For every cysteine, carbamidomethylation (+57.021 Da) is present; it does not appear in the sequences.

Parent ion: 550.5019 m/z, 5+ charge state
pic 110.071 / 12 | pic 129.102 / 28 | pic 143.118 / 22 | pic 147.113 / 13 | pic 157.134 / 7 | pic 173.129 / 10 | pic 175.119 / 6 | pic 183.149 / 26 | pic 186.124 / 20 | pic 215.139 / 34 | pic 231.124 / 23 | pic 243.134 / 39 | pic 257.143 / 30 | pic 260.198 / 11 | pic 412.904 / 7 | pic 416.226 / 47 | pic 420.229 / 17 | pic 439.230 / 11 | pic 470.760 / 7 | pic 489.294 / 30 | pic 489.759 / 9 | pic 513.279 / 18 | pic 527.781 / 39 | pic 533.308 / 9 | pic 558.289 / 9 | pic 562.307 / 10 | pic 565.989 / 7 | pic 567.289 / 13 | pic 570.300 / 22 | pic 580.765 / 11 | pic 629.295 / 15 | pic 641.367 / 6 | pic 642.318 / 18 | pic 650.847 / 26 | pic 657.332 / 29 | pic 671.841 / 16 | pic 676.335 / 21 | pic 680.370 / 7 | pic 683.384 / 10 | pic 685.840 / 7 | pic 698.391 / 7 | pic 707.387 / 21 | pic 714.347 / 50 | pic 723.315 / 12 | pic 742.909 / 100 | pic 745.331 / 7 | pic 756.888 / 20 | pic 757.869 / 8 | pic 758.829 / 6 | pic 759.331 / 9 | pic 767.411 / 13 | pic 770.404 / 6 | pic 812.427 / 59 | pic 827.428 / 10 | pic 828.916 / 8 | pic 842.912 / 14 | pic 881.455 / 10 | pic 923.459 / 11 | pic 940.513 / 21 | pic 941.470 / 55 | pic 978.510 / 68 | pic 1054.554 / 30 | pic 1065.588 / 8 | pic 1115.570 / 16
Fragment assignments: {"147.11": "y1 +K", "260.20": "y2 +L", "420.23": "y3 +C", "533.31": "y4 +I", "767.41": "y6 +SF", "881.46": "y7 +N", "978.51": "y8 +P", "489.76": "y8²⁺", "1115.57": "y9 +H", "558.29": "y9²⁺", "650.85": "y11²⁺ +GK", "707.39": "y12²⁺ +L", "742.91": "y13²⁺ +A", "243.13": "b2 +IE", "641.37": "b5 +EIR", "940.51": "b8 +LEG", "470.76": "b8²⁺", "1054.55": "b9 +N", "527.78": "b9²⁺", "129.10": "y1-H2O", "215.14": "a2", "186.12": "GK internal", "110.07": "immonium H"}
Leading candidate: IEEIRLEGNPIALGKHPNSFICLK (0.99)
PTMs: only the fixed ones
Mass error: -2.2 ppm
Matched intensity: 44%
Backbone bonds with an ion: 15 of 23
Protein: Mimecan (Ogn, Q62000)
Protein positions: 267-290

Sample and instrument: The specimen is from Mus musculus. The sample: material: extracellular matrix deposited by neonatal dermal fibroblasts; genotype: wild type; extract: decellularized matrix, urea solubilized, deglycosylated, Lys-C/trypsin digest. Protease used: trypsin. Measurements were performed with LTQ Orbitrap Velos as the instrument.